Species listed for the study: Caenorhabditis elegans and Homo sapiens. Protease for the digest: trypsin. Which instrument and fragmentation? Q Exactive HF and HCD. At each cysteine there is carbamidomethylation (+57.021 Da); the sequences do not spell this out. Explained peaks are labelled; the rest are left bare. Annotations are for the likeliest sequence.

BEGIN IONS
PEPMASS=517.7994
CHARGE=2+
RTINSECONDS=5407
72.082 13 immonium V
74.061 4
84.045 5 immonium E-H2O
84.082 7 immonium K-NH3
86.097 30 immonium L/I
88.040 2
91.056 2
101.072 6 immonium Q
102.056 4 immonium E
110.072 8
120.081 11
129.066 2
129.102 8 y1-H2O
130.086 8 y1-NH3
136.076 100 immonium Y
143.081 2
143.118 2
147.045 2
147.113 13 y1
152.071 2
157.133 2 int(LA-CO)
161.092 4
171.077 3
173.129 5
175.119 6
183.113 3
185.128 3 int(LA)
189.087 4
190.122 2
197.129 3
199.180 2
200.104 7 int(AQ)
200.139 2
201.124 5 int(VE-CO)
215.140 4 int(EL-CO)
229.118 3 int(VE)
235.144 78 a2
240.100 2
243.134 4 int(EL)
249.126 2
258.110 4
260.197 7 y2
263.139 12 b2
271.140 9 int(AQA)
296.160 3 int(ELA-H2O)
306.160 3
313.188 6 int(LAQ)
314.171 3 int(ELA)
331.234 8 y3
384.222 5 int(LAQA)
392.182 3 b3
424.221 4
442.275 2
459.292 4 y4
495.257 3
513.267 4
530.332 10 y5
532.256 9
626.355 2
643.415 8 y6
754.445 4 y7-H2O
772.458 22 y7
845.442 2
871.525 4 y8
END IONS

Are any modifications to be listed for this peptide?
Modifications to report: none.

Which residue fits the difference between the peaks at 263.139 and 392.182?
gap=129.043; residue=glutamate (E); residue mass=129.043

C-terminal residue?
Lysine, K.

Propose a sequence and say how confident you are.
1. YVELAQALK (prob. 99%)